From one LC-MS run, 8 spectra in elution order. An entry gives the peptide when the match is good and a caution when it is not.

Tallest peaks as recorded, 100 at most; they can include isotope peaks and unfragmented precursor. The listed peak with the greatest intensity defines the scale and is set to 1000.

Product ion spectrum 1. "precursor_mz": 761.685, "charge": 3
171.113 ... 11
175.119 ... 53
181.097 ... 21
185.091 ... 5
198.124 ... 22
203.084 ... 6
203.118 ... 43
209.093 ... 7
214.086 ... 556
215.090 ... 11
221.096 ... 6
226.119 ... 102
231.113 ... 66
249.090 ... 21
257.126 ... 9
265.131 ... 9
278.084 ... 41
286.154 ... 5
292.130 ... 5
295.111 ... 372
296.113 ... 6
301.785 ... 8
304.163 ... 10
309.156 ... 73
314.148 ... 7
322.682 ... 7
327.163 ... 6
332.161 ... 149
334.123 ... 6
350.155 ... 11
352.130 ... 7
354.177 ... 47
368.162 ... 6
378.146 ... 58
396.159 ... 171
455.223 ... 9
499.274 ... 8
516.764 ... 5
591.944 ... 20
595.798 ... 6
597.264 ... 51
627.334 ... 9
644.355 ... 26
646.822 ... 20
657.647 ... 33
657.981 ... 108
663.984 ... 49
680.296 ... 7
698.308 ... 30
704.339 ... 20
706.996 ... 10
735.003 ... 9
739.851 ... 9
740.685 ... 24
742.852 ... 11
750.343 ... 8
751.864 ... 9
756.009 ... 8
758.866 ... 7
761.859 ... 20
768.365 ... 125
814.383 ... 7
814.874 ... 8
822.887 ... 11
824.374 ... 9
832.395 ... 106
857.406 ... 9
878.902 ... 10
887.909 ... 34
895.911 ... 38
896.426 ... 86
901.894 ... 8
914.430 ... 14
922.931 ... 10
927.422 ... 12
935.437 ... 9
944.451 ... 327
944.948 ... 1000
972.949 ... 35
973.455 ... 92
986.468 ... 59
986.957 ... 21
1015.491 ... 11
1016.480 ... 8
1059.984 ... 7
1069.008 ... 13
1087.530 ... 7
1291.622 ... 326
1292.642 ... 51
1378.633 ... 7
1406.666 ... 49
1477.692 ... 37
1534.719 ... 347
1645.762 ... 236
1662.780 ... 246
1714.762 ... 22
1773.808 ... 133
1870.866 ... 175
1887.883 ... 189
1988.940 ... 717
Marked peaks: 175.119 (y_1); 644.355 (y_6); 322.682 (y_6(2+)); 516.764 (y_10(2+)); 595.798 (y_12(2+)); 1291.622 (y_13); 1406.666 (y_14); 1477.692 (y_15); 1534.719 (y_16); 1662.780 (y_17); 895.911 (y_18(2+)); 1887.883 (y_19); 944.451 (y_19(2+)); 1988.940 (y_20); 295.111 (b_2); 396.159 (b_3); 499.274 (y_5-NH3); 627.334 (y_6-NH3); 857.406 (y_8-NH3); 914.430 (y_9-NH3); 1015.491 (y_10-NH3); 758.866 (y_16-H2O(2+)); 1645.762 (y_17-NH3); 822.887 (y_17-H2O(2+)); 1773.808 (y_18-NH3); 1870.866 (y_19-NH3); 935.437 (y_19-H2O(2+)); 986.468 (y_20-NH3(2+)); 1059.984 (y_21-NH3(2+)); 231.113 (b_2-CH4SO); 332.161 (b_3-CH4SO); 378.146 (b_3-H2O); 368.162 (a_3); 756.009 (prec-NH3(3+)); 198.124 (int(PQ-CO)); 221.096 (int(M[Oxidation]T-CO)); 226.119 (int(PQ)); 249.090 (int(M[Oxidation]T)); 257.126 (int(QQ)); 314.148 (int(QQG)); 354.177 (int(PQQ)); 455.223 (int(TPQQ)); 597.264 (int(PQQGAD)); 296.113 (b_2+i)
Hits: {"FM[Oxidation]TPQQGADTSATGTEQGAGRR": "very likely"}
Formula: C91H147N31O36S; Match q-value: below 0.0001; Observed mass: 2282.033 Da

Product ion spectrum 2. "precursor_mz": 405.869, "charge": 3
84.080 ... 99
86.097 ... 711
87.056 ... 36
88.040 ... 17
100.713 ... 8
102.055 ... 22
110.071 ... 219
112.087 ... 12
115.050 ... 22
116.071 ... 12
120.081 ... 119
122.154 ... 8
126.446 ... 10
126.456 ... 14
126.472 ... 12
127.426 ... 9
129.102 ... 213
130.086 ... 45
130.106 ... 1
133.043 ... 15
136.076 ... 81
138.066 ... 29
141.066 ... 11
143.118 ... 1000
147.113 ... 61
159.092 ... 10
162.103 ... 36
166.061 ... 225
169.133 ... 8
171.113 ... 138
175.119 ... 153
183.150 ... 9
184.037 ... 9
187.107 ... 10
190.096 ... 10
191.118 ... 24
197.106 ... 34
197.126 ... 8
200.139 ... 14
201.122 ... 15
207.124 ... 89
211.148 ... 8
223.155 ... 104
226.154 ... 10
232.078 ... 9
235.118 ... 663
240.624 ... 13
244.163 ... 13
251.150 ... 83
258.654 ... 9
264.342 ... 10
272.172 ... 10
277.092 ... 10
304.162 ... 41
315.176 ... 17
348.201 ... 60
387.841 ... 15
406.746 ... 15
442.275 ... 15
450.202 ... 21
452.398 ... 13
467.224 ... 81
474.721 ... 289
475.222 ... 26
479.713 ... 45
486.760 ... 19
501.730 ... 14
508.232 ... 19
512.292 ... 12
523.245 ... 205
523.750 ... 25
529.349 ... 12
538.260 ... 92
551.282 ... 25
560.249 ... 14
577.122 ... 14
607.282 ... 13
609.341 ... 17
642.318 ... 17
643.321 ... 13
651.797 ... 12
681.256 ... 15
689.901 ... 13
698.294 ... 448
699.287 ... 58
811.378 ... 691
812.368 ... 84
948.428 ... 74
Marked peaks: 175.119 (y_1); 304.162 (y_2); 467.224 (y_3); 538.260 (y_4); 698.294 (y_5); 811.378 (y_6); 948.428 (y_7); 474.721 (y_7(2+)); 523.245 (y_8(2+)); 171.113 (b_2); 450.202 (y_3-NH3); 143.118 (a_2); 207.124 (int(PH-CO)); 223.155 (int(HI-CO)); 235.118 (int(PH)); 251.150 (int(HI)); 348.201 (int(LPH)); 508.232 (int(PHIC[Carbamidomethyl])); 86.097 (immonium L/I); 102.055 (immonium E); 110.071 (immonium H); 112.087 (immonium R-NH3); 133.043 (immonium C(cam)); 136.076 (immonium Y); 475.222 (y_7(2+)+i); 523.750 (y_8(2+)+i)
Hits: {"GLPHIC[Carbamidomethyl]AYER": "near certain"}
Formula: C53H82N16O15S; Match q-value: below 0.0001; Observed mass: 1214.585 Da

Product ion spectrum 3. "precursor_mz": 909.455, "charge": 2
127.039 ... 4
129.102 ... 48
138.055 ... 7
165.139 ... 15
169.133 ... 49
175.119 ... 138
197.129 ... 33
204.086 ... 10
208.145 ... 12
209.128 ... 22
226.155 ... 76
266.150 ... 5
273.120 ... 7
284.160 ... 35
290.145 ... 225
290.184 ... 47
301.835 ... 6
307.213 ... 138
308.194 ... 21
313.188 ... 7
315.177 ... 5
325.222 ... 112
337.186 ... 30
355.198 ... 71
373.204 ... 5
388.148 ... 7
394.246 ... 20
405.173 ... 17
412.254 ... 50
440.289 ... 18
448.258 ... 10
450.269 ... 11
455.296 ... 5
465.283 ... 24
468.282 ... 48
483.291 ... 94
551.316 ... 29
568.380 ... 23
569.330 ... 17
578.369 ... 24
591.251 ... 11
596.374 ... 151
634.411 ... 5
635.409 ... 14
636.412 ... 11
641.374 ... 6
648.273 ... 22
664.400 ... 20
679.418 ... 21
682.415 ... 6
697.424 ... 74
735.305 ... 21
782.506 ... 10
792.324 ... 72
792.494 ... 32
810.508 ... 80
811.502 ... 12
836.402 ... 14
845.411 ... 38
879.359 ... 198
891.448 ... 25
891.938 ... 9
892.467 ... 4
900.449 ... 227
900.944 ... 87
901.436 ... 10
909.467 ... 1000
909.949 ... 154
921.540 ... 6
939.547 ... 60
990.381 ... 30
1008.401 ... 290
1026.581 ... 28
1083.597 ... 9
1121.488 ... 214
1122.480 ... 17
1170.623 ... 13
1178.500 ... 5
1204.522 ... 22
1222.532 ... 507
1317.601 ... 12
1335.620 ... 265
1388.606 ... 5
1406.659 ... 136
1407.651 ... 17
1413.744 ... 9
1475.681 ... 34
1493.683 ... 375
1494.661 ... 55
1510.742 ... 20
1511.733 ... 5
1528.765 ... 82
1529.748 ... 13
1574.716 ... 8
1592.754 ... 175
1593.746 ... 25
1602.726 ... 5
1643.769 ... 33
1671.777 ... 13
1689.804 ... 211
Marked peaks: 175.119 (y_1); 290.145 (y_2); 405.173 (y_3); 591.251 (y_4); 648.273 (y_5); 735.305 (y_6); 792.324 (y_7); 879.359 (y_8); 1008.401 (y_9); 1121.488 (y_10); 1222.532 (y_11); 1335.620 (y_12); 1406.659 (y_13); 1493.683 (y_14); 1592.754 (y_15); 1689.804 (y_16); 845.411 (y_16(2+)); 226.155 (b_2); 325.222 (b_3); 412.254 (b_4); 483.291 (b_5); 596.374 (b_6); 697.424 (b_7); 810.508 (b_8); 939.547 (b_9); 1026.581 (b_10); 1083.597 (b_11); 1413.744 (b_14); 1528.765 (b_15); 273.120 (y_2-NH3); 388.148 (y_3-NH3); 990.381 (y_9-H2O); 1204.522 (y_11-H2O); 1317.601 (y_12-H2O); 1475.681 (y_14-H2O); 836.402 (y_16-H2O(2+)); 208.145 (b_2-H2O); 209.128 (b_2-NH3); 307.213 (b_3-H2O); 308.194 (b_3-NH3); 394.246 (b_4-H2O); 465.283 (b_5-H2O); 578.369 (b_6-H2O); 679.418 (b_7-H2O); 792.494 (b_8-H2O); 921.540 (b_9-H2O); 1510.742 (b_15-H2O); 455.296 (a_5); 568.380 (a_6); 900.449 (prec-H2O(2+)); 169.133 (int(PV-CO)); 197.129 (int(PV)); 266.150 (int(PVS-H2O)); 284.160 (int(PVS)); 355.198 (int(PVSA)); 468.282 (int(PVSAL)); 569.330 (int(PVSALT)); 900.944 (prec-H2O(2+)+i); 1407.651 (y_13+i); 1511.733 (b_15-H2O+i); 1593.746 (y_15+i)
Hits: {"KPVSALTIESGSGWDDR": "near certain"}
Formula: C78H124N22O28; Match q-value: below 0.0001; Observed mass: 1816.895 Da

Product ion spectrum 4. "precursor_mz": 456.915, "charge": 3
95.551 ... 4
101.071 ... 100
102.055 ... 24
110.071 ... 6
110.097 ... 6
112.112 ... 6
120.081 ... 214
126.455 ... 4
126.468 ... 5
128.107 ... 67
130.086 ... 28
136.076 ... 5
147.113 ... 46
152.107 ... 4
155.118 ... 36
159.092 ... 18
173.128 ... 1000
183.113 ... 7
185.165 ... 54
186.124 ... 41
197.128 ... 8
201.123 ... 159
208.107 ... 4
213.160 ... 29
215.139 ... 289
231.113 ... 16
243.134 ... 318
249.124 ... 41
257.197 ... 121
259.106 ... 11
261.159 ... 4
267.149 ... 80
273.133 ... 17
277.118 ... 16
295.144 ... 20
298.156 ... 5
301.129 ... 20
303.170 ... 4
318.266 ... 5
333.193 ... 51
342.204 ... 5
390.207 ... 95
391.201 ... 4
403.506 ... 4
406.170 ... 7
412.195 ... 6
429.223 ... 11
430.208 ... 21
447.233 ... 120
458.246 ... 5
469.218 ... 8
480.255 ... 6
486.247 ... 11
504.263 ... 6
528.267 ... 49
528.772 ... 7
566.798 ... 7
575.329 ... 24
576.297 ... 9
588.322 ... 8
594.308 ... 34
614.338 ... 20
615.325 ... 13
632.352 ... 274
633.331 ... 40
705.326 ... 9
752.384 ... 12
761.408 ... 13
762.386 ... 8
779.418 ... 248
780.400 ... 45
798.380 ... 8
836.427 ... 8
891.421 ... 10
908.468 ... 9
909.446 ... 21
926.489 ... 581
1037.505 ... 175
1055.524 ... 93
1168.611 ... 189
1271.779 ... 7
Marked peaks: 147.113 (y_1); 333.193 (y_2); 447.233 (y_3); 575.329 (y_4); 632.352 (y_5); 779.418 (y_6); 390.207 (y_6(2+)); 926.489 (y_7); 1055.524 (y_8); 528.267 (y_8(2+)); 1168.611 (y_9); 201.123 (b_2); 130.086 (y_1-NH3); 429.223 (y_3-H2O); 430.208 (y_3-NH3); 615.325 (y_5-NH3); 762.386 (y_6-NH3); 1037.505 (y_8-H2O); 576.297 (y_9-NH3(2+)); 183.113 (b_2-H2O); 173.128 (a_2); 185.165 (int(VL-CO)); 186.124 (int(GK)); 213.160 (int(VL)); 215.139 (int(LE-CO)); 243.134 (int(LE)); 249.124 (int(EF-CO)); 259.106 (int(EF-H2O)); 267.149 (int(FF-CO)); 273.133 (int(NW-CO)); 277.118 (int(EF)); 295.144 (int(FF)); 301.129 (int(NW)); 342.204 (int(VLE)); 486.247 (int(GKNW)); 102.055 (immonium E); 120.081 (immonium F); 159.092 (immonium W); 528.772 (y_8(2+)+i)
Hits: {"TVLEFFGKNWK": "near certain"}
Formula: C67H97N15O16; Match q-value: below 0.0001; Observed mass: 1367.723 Da

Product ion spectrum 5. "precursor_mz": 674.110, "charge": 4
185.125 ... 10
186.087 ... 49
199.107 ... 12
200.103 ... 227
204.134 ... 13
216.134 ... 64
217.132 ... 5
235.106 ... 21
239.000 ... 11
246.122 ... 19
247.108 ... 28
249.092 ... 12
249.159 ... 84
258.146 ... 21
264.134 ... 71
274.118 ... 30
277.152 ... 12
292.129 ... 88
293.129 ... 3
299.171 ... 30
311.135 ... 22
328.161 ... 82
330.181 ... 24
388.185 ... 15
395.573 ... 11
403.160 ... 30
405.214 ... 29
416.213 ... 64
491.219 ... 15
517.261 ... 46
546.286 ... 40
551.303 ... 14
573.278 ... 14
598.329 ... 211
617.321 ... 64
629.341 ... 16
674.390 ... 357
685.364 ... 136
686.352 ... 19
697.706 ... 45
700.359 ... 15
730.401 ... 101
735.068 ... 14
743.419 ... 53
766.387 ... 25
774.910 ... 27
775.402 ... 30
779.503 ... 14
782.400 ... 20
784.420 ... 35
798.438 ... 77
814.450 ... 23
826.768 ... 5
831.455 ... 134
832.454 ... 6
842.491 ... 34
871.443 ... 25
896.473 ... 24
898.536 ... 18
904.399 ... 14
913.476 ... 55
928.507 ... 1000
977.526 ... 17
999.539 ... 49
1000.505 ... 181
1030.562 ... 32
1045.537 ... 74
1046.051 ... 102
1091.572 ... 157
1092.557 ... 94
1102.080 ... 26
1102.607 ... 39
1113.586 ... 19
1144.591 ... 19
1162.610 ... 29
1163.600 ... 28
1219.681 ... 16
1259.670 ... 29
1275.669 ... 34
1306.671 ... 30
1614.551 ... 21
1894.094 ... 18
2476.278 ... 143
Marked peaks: 617.321 (y_5); 730.401 (y_6); 831.455 (y_7); 928.507 (y_8); 1091.572 (y_9); 546.286 (y_9(2+)); 1219.681 (y_10); 774.910 (y_13(2+)); 896.473 (y_15(2+)); 1102.080 (y_19(2+)); 735.068 (y_19(3+)); 200.103 (b_2); 328.161 (b_3); 491.219 (b_4); 258.146 (y_2-H2O); 2476.278 (y_21-H2O); 311.135 (b_3-NH3); 685.364 (b_12-H2O(2+)); 1144.591 (b_20-NH3(2+)); 186.087 (int(GQ)); 199.107 (int(PT)); 216.134 (int(SK)); 249.159 (int(YI-CO)); 264.134 (int(QY-CO)); 277.152 (int(YI)); 292.129 (int(QY)); 299.171 (int(IGQ)); 405.214 (int(QYI)); 293.129 (int(QY)+i); 832.454 (y_7+i)
Hits: {"AQQYIGQLDKELSKYPTLNNLEK": "near certain"}
Formula: C120H193N31O39; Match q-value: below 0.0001; Observed mass: 2692.411 Da

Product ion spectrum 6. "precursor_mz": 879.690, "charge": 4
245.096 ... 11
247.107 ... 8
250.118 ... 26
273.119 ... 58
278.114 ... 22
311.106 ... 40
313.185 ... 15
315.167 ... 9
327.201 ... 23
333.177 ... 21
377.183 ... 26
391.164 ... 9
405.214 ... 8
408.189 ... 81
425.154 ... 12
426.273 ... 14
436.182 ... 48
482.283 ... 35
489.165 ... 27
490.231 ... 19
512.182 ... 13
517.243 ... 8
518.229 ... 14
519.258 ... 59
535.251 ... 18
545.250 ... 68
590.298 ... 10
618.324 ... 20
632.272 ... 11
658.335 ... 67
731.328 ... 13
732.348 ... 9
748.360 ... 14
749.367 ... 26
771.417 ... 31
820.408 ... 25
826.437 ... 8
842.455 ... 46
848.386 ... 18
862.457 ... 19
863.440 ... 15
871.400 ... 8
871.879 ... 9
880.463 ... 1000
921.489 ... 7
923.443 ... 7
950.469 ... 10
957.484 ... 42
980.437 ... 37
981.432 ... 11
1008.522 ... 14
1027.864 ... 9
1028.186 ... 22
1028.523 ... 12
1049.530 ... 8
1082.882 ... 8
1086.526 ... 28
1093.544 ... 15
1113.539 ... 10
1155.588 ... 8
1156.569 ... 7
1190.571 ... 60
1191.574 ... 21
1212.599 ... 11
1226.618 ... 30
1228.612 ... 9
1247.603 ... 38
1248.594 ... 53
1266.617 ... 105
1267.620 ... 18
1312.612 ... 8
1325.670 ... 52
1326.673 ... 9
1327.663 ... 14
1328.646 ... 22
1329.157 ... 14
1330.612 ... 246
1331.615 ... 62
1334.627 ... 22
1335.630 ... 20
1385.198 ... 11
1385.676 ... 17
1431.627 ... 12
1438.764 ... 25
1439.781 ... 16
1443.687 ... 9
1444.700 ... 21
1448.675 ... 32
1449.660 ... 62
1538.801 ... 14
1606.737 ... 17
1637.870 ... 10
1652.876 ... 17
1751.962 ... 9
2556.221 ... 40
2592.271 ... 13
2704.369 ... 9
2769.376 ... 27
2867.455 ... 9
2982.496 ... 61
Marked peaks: 408.189 (y_3); 545.250 (y_4); 658.335 (y_5); 771.417 (y_6); 842.455 (y_7); 957.484 (y_8); 1086.526 (y_9); 1330.612 (y_11); 1443.687 (y_12); 2556.221 (y_21); 2867.455 (y_24); 273.119 (b_3); 436.182 (b_4); 535.251 (b_5); 748.360 (b_7); 391.164 (y_3-NH3); 1266.617 (y_11-CH4SO); 1312.612 (y_11-H2O); 2704.369 (y_23-CH4SO); 517.243 (b_5-H2O); 518.229 (b_5-NH3); 632.272 (b_6-NH3); 731.328 (b_7-NH3); 1328.646 (b_23-H2O(2+)); 313.185 (int(VNV)); 315.167 (int(ADK)); 327.201 (int(NVI)); 377.183 (int(NYV)); 405.214 (int(LQY)); 426.273 (int(VNVI)); 489.165 (int(PM[Oxidation]ED)); 1267.620 (y_11-CH4SO+i); 1329.157 (b_23-H2O(2+)+i); 1331.615 (y_11+i)
Hits: {"SANYVNVIVADKQEHLQYLPM[Oxidation]EDAIIHC[Carbamidomethyl]TK": "near certain"}
Formula: C154H243N41O49S2; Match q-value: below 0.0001; Observed mass: 3514.731 Da
Looks chimeric with: YM[Oxidation]NSGPIC[Carbamidomethyl]AMVWEGK (2+, m/z 879.89): 311.106 (b_2); 333.177 (y_3); 512.182 (b_4); 519.258 (y_4); 618.324 (y_5); 749.367 (y_6); 980.437 (y_8); 1190.571 (y_10); 1334.627 (y_12); 1448.675 (y_13)

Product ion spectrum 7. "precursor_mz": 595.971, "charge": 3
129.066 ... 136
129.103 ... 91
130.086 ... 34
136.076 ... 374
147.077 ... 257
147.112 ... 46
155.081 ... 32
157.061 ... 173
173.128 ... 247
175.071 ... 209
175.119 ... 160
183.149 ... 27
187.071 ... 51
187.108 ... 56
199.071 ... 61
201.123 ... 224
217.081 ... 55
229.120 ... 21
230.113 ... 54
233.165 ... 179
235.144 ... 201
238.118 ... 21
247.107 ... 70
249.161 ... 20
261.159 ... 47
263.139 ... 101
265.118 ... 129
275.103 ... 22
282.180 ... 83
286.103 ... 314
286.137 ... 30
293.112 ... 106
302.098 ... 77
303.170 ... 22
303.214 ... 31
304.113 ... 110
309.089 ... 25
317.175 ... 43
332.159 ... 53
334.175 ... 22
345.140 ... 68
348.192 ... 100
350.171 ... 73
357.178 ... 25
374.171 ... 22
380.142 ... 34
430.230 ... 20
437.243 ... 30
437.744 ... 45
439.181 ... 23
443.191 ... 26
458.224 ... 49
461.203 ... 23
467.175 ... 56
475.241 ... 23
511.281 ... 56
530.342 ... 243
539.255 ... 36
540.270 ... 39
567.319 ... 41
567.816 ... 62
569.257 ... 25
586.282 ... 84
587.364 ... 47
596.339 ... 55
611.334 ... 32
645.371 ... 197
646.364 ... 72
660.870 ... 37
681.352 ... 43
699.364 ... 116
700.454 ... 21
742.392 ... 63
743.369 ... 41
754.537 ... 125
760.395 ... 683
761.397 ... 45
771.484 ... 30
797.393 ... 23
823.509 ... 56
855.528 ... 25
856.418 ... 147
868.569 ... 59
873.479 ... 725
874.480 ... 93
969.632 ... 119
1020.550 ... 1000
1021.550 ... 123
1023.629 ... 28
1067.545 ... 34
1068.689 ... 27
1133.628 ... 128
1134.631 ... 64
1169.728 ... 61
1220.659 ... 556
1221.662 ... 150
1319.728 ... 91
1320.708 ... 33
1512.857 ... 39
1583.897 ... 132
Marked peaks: 175.119 (y_1); 303.214 (y_2); 530.342 (y_4); 645.371 (y_5); 760.395 (y_6); 873.479 (y_7); 437.243 (y_7(2+)); 1020.550 (y_8); 1133.628 (y_9); 567.319 (y_9(2+)); 1220.659 (y_10); 1319.728 (y_11); 175.071 (b_2); 304.113 (b_3); 467.175 (b_4); 743.369 (y_6-NH3); 157.061 (b_2-H2O); 286.103 (b_3-H2O); 797.393 (b_14-H2O(2+)); 147.077 (a_2); 439.181 (a_4); 173.128 (int(SL-CO)); 187.108 (int(VS)); 199.071 (int(SE-H2O)); 201.123 (int(SL)); 217.081 (int(SE)); 229.120 (int(ID)); 233.165 (int(LF-CO)); 235.144 (int(YV-CO)); 261.159 (int(LF)); 263.139 (int(YV)); 265.118 (int(EY-CO)); 275.103 (int(EY-H2O)); 293.112 (int(EY)); 332.159 (int(YVS-H2O)); 348.192 (int(SLF)); 350.171 (int(YVS)); 380.142 (int(SEY)); 136.076 (immonium Y); 761.397 (y_6+i); 874.480 (y_7+i); 1021.550 (y_8+i); 1134.631 (y_9+i); 1221.662 (y_10+i)
Hits: {"SSEYVSLFIDDNLKR": "near certain"}
Formula: C79H124N20O27; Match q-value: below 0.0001; Observed mass: 1784.891 Da

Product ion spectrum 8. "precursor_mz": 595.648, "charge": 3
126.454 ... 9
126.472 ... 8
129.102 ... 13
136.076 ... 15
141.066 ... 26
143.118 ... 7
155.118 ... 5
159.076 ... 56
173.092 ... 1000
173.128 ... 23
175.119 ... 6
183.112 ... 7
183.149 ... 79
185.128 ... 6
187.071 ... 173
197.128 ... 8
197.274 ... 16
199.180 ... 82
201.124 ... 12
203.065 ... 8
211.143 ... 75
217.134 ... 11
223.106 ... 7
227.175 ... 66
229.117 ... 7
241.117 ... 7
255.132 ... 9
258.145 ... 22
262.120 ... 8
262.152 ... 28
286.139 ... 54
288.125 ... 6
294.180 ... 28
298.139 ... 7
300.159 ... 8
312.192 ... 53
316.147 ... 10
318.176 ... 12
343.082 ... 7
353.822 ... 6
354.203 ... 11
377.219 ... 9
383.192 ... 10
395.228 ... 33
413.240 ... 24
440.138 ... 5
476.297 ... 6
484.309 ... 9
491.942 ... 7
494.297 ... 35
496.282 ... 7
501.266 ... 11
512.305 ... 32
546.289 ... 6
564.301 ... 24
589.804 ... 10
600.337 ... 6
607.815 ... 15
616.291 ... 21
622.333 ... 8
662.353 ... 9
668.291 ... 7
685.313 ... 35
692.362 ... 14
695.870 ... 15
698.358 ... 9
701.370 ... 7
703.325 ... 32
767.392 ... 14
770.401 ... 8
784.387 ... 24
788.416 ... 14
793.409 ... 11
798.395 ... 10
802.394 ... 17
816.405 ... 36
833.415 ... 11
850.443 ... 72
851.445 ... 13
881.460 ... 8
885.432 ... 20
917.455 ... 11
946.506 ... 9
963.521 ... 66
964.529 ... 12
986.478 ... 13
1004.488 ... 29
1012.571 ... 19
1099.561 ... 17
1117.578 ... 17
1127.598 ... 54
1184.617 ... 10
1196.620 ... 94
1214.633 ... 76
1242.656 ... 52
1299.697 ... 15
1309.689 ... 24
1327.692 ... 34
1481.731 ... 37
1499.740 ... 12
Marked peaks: 173.092 (y_2); 187.071 (b_2); 286.139 (b_3); 383.192 (b_4); 496.282 (b_5); 698.358 (b_7); 1184.617 (b_12); 1499.740 (b_15); 1481.731 (b_15-H2O); 159.076 (a_2); 258.145 (a_3); 173.128 (int(TV-CO)); 183.112 (int(TV-H2O)); 183.149 (int(PL-CO)); 197.128 (int(VP)); 201.124 (int(TV)); 203.065 (int(DS)); 211.143 (int(PL)); 229.117 (int(EV)); 294.180 (int(PLT-H2O)); 312.192 (int(PLT)); 413.240 (int(PLTT)); 512.305 (int(PLTTV))
Hits: {"GEVPLTTVGKDSLDSIPG": "toss-up"}
Observed mass: 1783.922 Da

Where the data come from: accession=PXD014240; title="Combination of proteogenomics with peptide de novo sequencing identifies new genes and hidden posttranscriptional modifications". Organism of origin: Sordaria macrospora. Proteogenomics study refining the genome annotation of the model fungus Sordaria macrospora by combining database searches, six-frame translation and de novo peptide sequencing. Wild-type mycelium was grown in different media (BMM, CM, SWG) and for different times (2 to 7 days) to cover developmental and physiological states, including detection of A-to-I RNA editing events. Cleavage enzyme: trypsin.